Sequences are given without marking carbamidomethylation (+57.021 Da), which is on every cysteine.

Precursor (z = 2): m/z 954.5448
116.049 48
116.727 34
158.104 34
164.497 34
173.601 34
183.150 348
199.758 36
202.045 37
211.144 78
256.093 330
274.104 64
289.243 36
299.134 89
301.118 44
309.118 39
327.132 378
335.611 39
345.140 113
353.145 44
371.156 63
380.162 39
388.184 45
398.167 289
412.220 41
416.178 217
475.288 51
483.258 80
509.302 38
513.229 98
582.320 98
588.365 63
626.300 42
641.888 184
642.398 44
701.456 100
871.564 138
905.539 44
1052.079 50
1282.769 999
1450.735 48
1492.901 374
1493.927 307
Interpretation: DGTAAPIPSNIAVLLQVTK (confident, 99%)
Mods: none | Molecular formula: C85H146N22O27 | Monoisotopic mass: 1907.0728 Da | Error: +1.2 ppm | Matched intensity: 79% | Bonds covered: 9 of 18 | Order taken from the database: D1-T3, P8-I11, A12-V13, Q16-K19
Fragment matches: internal PI-28 183.150, internal PI 211.144, b3-18 256.093, b3 274.104, internal PSN 299.134, b4-18 327.132, b4 345.140, a5 388.184, b5-18 398.167, internal IPSN 412.220, b5 416.178, y4 475.288, internal PSNIA 483.258, b6 513.229, internal PSNIAV 582.320, y5 588.365, y12(2+) 641.888, y6 701.456, y8 871.564, y12 1282.769, y14 1492.901

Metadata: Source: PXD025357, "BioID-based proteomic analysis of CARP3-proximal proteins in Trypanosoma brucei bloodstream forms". Species of origin: Trypanosoma brucei. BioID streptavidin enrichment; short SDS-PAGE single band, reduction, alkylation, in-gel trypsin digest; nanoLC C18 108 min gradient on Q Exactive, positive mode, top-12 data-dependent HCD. Sample conditions: material: cells; time: bloodstream form. For digestion, trypsin was used. The data come from Q Exactive. Peaks come from MaxQuant's processed lists, in which most multiply charged fragments are given as 1+.